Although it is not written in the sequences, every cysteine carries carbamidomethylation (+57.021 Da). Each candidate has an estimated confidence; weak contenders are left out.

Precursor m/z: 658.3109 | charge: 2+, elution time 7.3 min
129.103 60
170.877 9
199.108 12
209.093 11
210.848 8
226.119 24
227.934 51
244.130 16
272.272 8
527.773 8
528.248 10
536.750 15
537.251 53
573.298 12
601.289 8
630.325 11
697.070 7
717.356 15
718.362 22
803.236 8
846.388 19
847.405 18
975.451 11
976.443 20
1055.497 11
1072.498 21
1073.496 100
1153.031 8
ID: DKPEESGPGSGQK
Probability correct: 0.99
Modified residues: none; Matched intensity: 35%; Bond coverage: 6 of 12; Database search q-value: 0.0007; Source protein: Mitochondrial carrier homolog 2 (Mtch2, G5BPB4); Organism: Heterocephalus glaber; Observed mass: 1314.607 Da; Order not fixed by the main ion series: D1-K2, P8-K13
Marked peaks: 129.103: y1-H2O, 226.119: b2-H2O, 1072.498: y11, 846.388: y9, 244.130: b2, 717.356: y8, 536.750: y11^2+, 573.298: y6, 630.325: y7, 975.451: y10

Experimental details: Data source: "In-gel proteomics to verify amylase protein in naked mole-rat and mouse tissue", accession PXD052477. The study's record names Mus musculus and Heterocephalus glaber. Peptides were produced with trypsin as the protease. Spectra were acquired by HCD fragmentation; the instrument was Orbitrap Exploris 480.